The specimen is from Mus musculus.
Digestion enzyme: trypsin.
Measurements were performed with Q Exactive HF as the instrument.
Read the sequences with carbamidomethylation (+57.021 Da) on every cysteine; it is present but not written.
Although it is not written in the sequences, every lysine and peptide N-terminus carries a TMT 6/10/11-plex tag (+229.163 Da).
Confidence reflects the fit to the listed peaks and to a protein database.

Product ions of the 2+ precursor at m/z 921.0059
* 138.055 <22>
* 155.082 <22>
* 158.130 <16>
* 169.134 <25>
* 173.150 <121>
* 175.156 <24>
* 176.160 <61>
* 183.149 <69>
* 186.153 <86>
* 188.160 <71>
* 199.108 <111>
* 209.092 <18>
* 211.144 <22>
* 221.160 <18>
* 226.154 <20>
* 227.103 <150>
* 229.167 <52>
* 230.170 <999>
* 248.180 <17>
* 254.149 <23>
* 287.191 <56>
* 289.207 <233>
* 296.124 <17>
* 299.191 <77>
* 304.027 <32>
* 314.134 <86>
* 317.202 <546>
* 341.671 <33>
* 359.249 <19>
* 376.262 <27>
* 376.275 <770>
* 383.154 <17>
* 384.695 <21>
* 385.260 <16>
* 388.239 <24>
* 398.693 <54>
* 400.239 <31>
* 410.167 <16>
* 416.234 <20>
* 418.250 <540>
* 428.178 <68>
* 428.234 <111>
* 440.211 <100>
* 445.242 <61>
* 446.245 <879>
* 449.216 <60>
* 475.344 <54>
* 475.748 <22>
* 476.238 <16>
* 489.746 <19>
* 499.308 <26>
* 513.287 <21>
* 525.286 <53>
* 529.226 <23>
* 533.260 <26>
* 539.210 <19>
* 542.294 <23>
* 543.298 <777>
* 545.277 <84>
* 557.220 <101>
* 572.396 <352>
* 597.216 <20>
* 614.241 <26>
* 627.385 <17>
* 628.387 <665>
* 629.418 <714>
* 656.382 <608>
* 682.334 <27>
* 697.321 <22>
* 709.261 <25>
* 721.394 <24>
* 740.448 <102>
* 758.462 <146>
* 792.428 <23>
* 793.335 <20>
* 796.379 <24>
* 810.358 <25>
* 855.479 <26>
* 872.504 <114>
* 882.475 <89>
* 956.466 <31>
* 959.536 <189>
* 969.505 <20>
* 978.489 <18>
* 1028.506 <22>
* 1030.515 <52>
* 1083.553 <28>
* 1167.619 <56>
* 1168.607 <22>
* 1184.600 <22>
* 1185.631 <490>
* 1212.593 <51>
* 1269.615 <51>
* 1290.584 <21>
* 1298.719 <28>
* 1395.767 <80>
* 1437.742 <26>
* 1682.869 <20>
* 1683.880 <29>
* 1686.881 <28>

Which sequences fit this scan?
SEPIPESNEGPVK, probability 99%

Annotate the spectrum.
- tag ion, 230.170
- b2+, 446.245
- b3+, 543.298
- y1+, 376.275
- y4+, 629.418
- a4+, 628.387
- b4+, 656.382
- b1+, 317.202
- a2+, 418.250
- y9+, 1185.631
- y3+, 572.396
- a1+, 289.207
- y7+, 959.536
- int. EP, 227.103
- y5+, 758.462
- y6+, 872.504
- int. EP-CO, 199.108
- b2-H2O+, 428.234
- y5-H2O+, 740.448
- int. PESNE, 557.220
- b6+, 882.475
- int. PES, 314.134
- y11+, 1395.767
- int. PI-CO, 183.149
- int. PESN, 428.178
- y9-H2O+, 1167.619
- y2+, 475.344
- b3-H2O+, 525.286
- b10+, 1269.615
- b9+, 1212.593
- b8+, 1083.553
- y10+, 1298.719
- y6-NH3+, 855.479
- int. PESNEG, 614.241
- int. GPV, 254.149
- a9+, 1184.600
- y9-NH3+, 1168.607
- int. PI, 211.144
- int. GP, 155.082
- b7+, 969.505
- y1-NH3+, 359.249
- int. EP-H2O, 209.092
- int. PES-H2O, 296.124

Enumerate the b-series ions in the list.
b1, b2, b3, b4, b6, b7, b8, b9 and b10.